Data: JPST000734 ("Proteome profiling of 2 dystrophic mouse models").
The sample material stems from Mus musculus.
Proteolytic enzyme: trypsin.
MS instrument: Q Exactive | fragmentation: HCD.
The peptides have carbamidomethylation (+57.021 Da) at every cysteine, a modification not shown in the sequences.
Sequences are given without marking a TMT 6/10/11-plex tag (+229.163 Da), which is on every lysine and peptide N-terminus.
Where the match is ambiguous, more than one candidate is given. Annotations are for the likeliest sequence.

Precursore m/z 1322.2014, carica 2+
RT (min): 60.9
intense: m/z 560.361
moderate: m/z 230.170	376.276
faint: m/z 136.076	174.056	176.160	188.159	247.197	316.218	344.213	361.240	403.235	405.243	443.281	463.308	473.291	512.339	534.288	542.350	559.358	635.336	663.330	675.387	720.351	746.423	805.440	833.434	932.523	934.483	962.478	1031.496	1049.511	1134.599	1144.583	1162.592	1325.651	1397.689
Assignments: imm(Y) 136.076, whole tag 230.170, a1 316.218, b1 344.213, y1 376.276, y2 463.308, b2 534.288, y3-H2O 542.350, y3 560.361, a3 635.336, b3 663.330, y4 675.387, b4 720.351, y5 746.423, a5 805.440, b5 833.434, y7 932.523, a6 934.483, b6 962.478, b7-H2O 1031.496, b7 1049.511, a8 1134.599, b8-H2O 1144.583, b8 1162.592, b9 1325.651
ID: NW[Trp->Kynurenin]EGLESLYATLTSVADPSK (probable, 90%)
PTMs: oxidation to kynurenine on W2; Calculated monoisotopic mass: 2642.3845 Da; Precursor error: +1.4 ppm; Intensity explained: 88%; Order not fixed by the main ion series: A10-T13, S14-V15